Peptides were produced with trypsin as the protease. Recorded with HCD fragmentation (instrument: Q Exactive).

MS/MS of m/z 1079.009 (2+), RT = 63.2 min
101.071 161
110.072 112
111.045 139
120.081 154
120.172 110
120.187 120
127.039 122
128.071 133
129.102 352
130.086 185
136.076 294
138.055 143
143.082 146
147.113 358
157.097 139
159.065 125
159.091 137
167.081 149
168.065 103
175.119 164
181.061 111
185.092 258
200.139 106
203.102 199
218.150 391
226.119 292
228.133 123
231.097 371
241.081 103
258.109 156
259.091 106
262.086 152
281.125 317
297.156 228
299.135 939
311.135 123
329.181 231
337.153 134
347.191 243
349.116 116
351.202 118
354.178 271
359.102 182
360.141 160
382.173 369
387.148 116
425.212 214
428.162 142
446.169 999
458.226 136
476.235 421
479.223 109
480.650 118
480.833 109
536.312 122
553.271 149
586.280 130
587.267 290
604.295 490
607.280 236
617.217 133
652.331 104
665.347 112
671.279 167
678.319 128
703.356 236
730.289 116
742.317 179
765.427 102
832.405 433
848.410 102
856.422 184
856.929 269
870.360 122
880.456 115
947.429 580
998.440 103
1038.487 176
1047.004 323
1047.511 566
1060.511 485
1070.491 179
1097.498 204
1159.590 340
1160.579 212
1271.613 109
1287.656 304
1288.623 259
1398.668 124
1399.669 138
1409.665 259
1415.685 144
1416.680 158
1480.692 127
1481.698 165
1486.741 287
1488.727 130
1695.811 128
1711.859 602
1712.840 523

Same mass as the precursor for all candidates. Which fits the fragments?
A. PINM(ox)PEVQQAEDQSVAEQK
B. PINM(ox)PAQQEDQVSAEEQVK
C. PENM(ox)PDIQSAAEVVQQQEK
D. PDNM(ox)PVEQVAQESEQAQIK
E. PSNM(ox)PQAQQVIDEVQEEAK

E, peptide PSNM(ox)PQAQQVIDEVQEEAK. Count the b and y ions that match: 1 for A, 2 for B, 1 for C, 3 for D and 23 for E.

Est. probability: 99%
Ions assigned:
446.169 b4
299.135 b3
1711.859 y15
947.429 y8
1047.511 precursor-CH4SO++ isotope
604.295 y5
1060.511 y9
832.405 y7
476.235 y4
218.150 y2
231.097 internal-EE-CO
382.173 b4-CH4SO
147.113 y1
129.102 y1-H2O
1159.590 y10
1047.004 precursor-CH4SO++
281.125 b3-H2O
1287.656 y11
226.119 internal-PQ
587.267 y5-NH3
1486.741 y13
856.929 y15++ isotope
185.092 b2
347.191 y3
607.280 b6-CH4SO
703.356 y6
329.181 y3-H2O
297.156 internal-PQA
425.212 internal-PQAQ
1097.498 b10
130.086 y1-NH3
856.422 y15++
742.317 b7
1070.491 precursor-NH3++
671.279 b6
101.071 imm Q
1416.680 y12 isotope
258.109 internal-QE
262.086 internal-NM(ox)
167.081 b2-H2O
553.271 internal-PQAQQ
1415.685 y12
428.162 b4-H2O
157.097 a2
1399.669 y12-NH3 isotope
458.226 y4-H2O
586.280 y5-H2O
678.319 b7-CH4SO
1398.668 y12-NH3
228.133 internal-QV
870.360 b8
349.116 internal-SNM(ox)
387.148 internal-QEE
479.223 b5-CH4SO
259.091 internal-EE
200.139 y2-H2O
241.081 internal-EE-H2O
998.440 b9